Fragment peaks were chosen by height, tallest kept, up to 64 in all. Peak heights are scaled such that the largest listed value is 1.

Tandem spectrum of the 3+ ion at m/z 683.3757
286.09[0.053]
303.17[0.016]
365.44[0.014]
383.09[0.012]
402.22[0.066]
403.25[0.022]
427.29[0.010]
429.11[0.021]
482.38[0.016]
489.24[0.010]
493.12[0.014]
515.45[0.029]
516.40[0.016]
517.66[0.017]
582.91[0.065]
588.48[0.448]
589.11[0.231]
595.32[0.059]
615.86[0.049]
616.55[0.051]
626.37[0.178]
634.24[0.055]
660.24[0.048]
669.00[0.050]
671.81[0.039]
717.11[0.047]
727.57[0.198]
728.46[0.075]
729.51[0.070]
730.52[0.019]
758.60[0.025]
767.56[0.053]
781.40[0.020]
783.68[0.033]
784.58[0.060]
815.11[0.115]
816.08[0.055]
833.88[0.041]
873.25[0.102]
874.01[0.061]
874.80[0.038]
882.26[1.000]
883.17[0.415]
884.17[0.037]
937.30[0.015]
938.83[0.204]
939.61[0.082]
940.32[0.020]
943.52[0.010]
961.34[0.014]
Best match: [Carbamyl]-ELPVLWHQC[Carbamidomethyl]LLTLVQR
Assignment confidence: 0.90
Modifications: carbamylation on the N-terminus and carbamidomethylation on C9
Formula: C93H150N26O24S
Theoretical neutral mass: 2047.1037 Da
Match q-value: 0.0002
Taxon: Homo sapiens
Precursor neutral mass: 2047.105 Da
Interpreted peaks: 402.22: y3 | 634.24: y10++ | 727.57: y11++ | 882.26: y14++ | 588.48: y14+++ | 938.83: y15++ | 595.32: b5 | 781.40: b6 | 660.24: b10++ | 767.56: b12++ | 815.11: b13-H2O++ | 873.25: y14-H2O++ or b14++ | 403.25: y3 isotope

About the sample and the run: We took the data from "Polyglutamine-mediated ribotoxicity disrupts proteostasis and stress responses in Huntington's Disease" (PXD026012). The study covers Homo sapiens and Mus musculus. Sample details: method: CID, ion trap MS/MS peak list (MaxQuant). Enzymatic digestion was performed using trypsin. Fragment masses are of low resolution, good to about 0.5 m/z.